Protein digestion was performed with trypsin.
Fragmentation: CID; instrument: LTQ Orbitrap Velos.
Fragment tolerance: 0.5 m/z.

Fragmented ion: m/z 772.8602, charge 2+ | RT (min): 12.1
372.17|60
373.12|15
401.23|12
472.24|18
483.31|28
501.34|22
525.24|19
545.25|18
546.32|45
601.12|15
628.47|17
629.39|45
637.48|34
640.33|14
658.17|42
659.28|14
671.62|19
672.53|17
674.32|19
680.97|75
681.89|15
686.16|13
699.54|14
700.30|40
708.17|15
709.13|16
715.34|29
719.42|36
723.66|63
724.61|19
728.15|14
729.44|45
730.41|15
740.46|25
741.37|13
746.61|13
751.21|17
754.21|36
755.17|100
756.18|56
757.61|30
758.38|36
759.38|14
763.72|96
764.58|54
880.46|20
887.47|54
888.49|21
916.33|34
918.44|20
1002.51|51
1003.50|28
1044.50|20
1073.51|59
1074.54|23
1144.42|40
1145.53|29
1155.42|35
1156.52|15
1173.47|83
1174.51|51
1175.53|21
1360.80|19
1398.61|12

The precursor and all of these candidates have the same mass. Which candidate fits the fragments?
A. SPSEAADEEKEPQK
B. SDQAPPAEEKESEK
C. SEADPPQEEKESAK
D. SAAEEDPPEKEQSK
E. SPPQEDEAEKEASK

A fits best.

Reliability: 99%
Assignments: y3 (372.17), y4 (501.34), y5 (629.39), y6 (758.38), y7 (887.47), y8 (1002.51), y9 (1073.51), y10 (1144.42), y11 2+ (637.48), y12 2+ (680.97), y13 2+ (729.44), b4 (401.23), b5 (472.24), b7 (658.17), b9 (916.33), b10 (1044.50), b11 (1173.47), b13 (1398.61), y4-H2O (483.31), y6-H2O (740.46), b6-H2O (525.24), b7-H2O (640.33), b11-H2O (1155.42), p-H2O 2+ (763.72), b7 iso1 (659.28), y6 iso1 (759.38), y7 iso1 (888.49), y8 iso1 (1003.50), y9 iso1 (1074.54), y10 iso1 (1145.53), b11-H2O iso1 (1156.52), b11 iso1 (1174.51)